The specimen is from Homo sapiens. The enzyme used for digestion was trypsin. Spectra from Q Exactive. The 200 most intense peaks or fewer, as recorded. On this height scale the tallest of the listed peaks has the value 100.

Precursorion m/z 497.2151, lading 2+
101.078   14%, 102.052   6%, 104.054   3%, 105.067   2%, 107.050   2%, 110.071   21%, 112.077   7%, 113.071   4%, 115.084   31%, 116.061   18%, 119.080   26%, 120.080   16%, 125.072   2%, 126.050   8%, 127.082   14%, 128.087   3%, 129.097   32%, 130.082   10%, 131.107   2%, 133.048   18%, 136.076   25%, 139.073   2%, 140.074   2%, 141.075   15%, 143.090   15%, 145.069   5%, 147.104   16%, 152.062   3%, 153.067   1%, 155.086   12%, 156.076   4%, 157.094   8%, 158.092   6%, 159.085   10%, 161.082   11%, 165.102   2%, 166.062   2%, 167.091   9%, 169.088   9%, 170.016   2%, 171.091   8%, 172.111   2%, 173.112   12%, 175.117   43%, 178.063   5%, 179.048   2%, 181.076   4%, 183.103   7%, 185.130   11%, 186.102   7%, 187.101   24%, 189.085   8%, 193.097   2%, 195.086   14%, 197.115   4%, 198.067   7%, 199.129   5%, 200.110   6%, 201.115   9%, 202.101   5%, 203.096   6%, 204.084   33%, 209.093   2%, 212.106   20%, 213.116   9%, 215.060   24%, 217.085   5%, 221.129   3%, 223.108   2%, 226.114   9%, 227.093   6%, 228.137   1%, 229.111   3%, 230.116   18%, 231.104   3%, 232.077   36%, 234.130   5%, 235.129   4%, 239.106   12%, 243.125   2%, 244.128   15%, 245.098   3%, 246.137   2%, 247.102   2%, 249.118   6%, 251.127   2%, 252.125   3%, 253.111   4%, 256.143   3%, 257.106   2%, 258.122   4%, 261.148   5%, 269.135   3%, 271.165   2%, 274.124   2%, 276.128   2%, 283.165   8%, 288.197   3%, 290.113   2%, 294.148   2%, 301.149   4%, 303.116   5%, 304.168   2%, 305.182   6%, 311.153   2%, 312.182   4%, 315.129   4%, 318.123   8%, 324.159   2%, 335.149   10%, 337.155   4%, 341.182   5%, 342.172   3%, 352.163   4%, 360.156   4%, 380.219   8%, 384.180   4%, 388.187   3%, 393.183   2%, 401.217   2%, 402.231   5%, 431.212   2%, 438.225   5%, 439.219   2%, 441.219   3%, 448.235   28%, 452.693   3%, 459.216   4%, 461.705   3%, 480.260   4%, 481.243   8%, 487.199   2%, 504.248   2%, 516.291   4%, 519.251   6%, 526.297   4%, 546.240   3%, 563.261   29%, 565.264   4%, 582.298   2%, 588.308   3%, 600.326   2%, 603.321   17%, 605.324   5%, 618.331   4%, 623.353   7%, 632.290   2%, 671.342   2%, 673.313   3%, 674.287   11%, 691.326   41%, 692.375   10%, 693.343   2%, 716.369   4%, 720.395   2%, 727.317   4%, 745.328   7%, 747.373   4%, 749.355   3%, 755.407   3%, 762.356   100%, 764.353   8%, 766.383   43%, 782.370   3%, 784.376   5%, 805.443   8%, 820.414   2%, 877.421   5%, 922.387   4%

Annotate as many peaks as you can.
175.117	y1
335.149	y2
448.235	y3
563.261	y4
691.326	y5
762.356	y6
922.387	y7
461.705	y7++
232.077	b2
303.116	b3
158.092	y1-NH3
318.123	y2-NH3
431.212	y3-NH3
546.240	y4-NH3
673.313	y5-H2O
674.287	y5-NH3
337.155	y5-H2O++
745.328	y6-NH3
452.693	y7-H2O++
204.084	a2
315.129	int(AQD)

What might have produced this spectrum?
1. AC[+57.0215]AQDLC[+57.0215]R: near certain

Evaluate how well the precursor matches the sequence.
We calculate m/z 497.2157, so the error is -1.1 ppm.

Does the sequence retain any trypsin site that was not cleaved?
No missed cleavages.